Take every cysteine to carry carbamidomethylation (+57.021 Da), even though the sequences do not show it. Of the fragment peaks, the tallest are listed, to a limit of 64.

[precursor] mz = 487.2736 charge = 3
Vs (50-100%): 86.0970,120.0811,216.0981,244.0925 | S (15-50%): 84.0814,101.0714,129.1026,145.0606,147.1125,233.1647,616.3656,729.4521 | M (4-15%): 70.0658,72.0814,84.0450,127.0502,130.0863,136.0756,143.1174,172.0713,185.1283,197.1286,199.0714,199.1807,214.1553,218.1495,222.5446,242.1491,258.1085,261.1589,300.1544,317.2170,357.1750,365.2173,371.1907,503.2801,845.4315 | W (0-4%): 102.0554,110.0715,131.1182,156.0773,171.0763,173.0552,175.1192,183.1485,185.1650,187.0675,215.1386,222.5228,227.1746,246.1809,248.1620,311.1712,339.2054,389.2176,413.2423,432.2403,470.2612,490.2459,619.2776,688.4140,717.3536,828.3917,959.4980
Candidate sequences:
1. FIQLLQQSHFAK (99%)
PTMs: none; Formula: C69H106N18O17; Calculated mass: 1458.7983 Da; Mass error: +0.4 ppm; Explained intensity: 42%; Backbone bonds with an ion: 6 of 11; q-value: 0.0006; Measured neutral mass: 1458.799 Da
Fragment matches: 84.0450 (Q-NH3 immonium), 84.0814 (K-NH3 immonium), 86.0970 (L/I immonium), 101.0714 (Q immonium), 110.0715 (H immonium), 120.0811 (F immonium), 129.1026 (y1-H2O), 130.0863 (y1-NH3), 147.1125 (y1), 218.1495 (y2), 233.1647 (a2), 261.1589 (b2), 365.2173 (y3), 389.2176 (b3), 828.3917 (y7-NH3), 845.4315 (y7)

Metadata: Derived from Verticillium dahliae JR2. Protein cleavage by trypsin. The measurements were made on Q Exactive HF. Where isotope peaks gave a fragment's charge, it was converted to its singly charged m/z.